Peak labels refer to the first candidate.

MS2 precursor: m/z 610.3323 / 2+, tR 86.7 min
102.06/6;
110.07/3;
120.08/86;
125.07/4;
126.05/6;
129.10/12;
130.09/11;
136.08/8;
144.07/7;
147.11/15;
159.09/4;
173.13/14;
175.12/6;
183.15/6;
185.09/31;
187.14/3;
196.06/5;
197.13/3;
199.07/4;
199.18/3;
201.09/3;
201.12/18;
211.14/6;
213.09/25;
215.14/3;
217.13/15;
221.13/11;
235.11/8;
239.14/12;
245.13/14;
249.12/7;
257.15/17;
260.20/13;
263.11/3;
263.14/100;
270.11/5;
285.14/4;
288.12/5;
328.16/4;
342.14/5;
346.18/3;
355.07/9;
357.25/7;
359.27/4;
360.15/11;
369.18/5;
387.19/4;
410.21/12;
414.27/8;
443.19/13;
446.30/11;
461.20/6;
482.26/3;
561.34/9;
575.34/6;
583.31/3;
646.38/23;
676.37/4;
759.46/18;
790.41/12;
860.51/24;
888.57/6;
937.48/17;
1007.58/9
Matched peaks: 102.06 -> imm(E); 120.08 -> imm(F); 129.10 -> y1-H2O+; 130.09 -> y1-NH3+; 147.11 -> y1+; 185.09 -> a2+; 187.14 -> internal TI-CO; 197.13 -> internal TI-H2O; 201.09 -> internal AE; 213.09 -> b2+; 215.14 -> internal TI; 217.13 -> internal PF-CO; 221.13 -> internal FT-CO; 245.13 -> internal PF; 249.12 -> internal FT; 260.20 -> y2+; 270.11 -> internal AES-H2O; 288.12 -> internal AES; 328.16 -> internal PFT-H2O; 342.14 -> b3-H2O+; 346.18 -> internal PFT; 359.27 -> y3+; 360.15 -> b3+; 387.19 -> internal AESV; 443.19 -> b4-H2O+; 446.30 -> y4+; 461.20 -> b4+; 575.34 -> y5+; 646.38 -> y6+; 759.46 -> y7+; 860.51 -> y8+; 1007.58 -> y9+
Plausible peptides: {"DPFTIAESVLK": 0.99}
Modifications: none | Intensity explained: 55% | Bonds covered: 9 of 10 | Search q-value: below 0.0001 | Source protein: Guanine nucleotide-binding protein-like 3 homolog (Ns1, Q8MT06) | Protein's organism: Drosophila melanogaster | Measured neutral mass: 1218.650 Da

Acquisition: Species: Drosophila melanogaster. The protease here was trypsin. Instrument: Q Exactive; fragmentation: HCD.